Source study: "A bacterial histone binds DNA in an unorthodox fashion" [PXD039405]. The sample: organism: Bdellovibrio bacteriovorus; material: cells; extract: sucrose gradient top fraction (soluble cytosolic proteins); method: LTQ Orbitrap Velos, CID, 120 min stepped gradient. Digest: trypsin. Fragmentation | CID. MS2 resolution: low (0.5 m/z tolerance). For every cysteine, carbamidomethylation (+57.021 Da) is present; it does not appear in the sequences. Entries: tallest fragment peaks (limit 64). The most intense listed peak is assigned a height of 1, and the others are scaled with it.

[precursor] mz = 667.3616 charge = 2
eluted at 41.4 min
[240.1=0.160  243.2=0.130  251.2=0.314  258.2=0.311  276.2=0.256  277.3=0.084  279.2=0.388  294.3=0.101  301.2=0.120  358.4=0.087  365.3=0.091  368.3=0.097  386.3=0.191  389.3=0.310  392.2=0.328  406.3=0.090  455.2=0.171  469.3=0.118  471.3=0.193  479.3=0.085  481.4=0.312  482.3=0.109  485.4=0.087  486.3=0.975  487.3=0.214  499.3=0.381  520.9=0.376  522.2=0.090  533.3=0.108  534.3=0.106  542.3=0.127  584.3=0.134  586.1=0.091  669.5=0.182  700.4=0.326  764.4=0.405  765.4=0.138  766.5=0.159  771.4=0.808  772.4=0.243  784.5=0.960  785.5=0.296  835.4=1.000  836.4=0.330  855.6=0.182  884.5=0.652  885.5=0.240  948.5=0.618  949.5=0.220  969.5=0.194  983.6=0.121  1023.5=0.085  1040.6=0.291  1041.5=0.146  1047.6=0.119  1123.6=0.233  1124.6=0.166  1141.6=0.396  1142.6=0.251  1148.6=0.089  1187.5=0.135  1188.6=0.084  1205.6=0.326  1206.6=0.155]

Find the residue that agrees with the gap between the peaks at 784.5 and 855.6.
A gap of 71.1 fits alanine (A), residue mass 71.0.

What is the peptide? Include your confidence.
{"KGTVIAVDANAM(+15.99)K": 0.99}

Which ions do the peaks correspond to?
m/z 835.4: y8
m/z 784.5: b8
m/z 948.5: y9
m/z 764.4: y7
m/z 499.3: b5
m/z 520.9: b11++
m/z 836.4: y8 iso1
m/z 1205.6: y12
m/z 481.4: b5-H2O
m/z 785.5: b8 iso1
m/z 1040.6: b11
m/z 276.2: y2-H2O
m/z 949.5: y9 iso1
m/z 969.5: b10
m/z 471.3: a5
m/z 386.3: b4
m/z 669.5: b7
m/z 855.6: b9
m/z 766.5: b8-H2O
m/z 1206.6: y12 iso1
m/z 1041.5: b11 iso1
m/z 765.4: y7 iso1
m/z 542.3: a6
m/z 1047.6: y10
m/z 294.3: y2
m/z 368.3: b4-H2O
m/z 365.3: y3
m/z 1148.6: y11
m/z 485.4: b10++
m/z 479.3: y4
m/z 1023.5: b11-NH3